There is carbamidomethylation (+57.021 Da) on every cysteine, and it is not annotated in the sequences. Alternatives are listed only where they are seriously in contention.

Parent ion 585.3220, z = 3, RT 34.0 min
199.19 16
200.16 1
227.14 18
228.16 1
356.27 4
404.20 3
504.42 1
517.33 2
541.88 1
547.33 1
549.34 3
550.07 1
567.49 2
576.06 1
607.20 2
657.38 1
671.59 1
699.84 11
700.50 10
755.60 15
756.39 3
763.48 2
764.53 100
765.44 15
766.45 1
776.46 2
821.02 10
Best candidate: LLEGEDAHLTQYK[Label:13C(6)]PK[Label:13C(6)]
Estimated confidence: 99%
PTMs: a heavy SILAC label on K13 and a heavy SILAC label on K15; Matched intensity: 78%; Bonds covered: 5 of 14; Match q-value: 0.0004; Protein match: Keratin, type I cytoskeletal 17 (Krt17, Q9QWL7); Residues: 387-401; Measured neutral mass: 1752.944 Da; Residues whose order the peaks leave open: G4-D6, A7-L9, T10-K15
Annotation:
- 199.19: a2
- 227.14: b2
- 356.27: b3
- 549.34: y9++
- 699.84: y12++
- 755.60: y13-H2O++
- 764.53: y13++
- 776.46: y6
- 821.02: y14++

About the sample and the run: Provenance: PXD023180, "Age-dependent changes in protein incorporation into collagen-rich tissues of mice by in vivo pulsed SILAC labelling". The sample analysed here came from Mus musculus. The sample: treatment: pulsed SILAC heavy lysine diet. Peptides were produced with trypsin as the protease. MS/MS fragmentation: CID. Fragment m/z values are accurate only to about 0.5.